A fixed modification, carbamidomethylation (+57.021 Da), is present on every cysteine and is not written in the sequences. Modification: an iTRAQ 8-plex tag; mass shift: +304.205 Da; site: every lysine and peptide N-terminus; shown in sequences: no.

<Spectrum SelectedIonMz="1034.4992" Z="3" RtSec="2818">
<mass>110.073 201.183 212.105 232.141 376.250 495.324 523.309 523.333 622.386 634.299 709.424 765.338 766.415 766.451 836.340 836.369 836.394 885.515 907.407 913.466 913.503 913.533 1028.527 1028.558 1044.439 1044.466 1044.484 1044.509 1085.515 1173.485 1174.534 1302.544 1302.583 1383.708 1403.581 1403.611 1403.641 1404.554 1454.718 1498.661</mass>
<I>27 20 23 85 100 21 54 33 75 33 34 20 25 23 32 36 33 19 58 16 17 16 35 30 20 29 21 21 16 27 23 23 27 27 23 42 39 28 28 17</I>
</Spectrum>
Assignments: [(232.141, "y2"), (634.299, "y5"), (765.338, "y6"), (836.369, "y7"), (907.407, "y8"), (1044.466, "y9"), (1302.544, "y11"), (1403.611, "y12"), (376.250, "b1"), (523.309, "b2"), (622.386, "b3"), (709.424, "b4"), (766.451, "b5"), (913.503, "b6"), (1028.527, "b7"), (1498.661, "y13-H2O"), (1383.708, "b12-H2O"), (1454.718, "b13-H2O"), (495.324, "a2"), (885.515, "a6"), (110.073, "Imm-H")]
Best hit: AFVSGFDGSAGTAIITEEHAAMWTDGR 0.99
Mods: only the fixed ones
Chemical formula: C129[13C]7H205N36[15N]O44S
Theoretical neutral mass: 3100.4867 Da
Error: -3.5 ppm
Bonds covered: 15 of 26
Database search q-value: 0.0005
Protein match: X-prolyl aminopeptidase 1 (XPNPEP1, A0ABI7W044)
Residues: 99-125
Taxon: Felis catus
Order not fixed by the main ion series: G8-I15, W23-D25, G26-R27

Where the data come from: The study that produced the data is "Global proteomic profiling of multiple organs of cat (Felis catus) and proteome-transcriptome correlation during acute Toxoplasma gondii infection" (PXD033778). The sample was sourced from Felis catus. Digestion: trypsin. Instrument | TripleTOF 5600.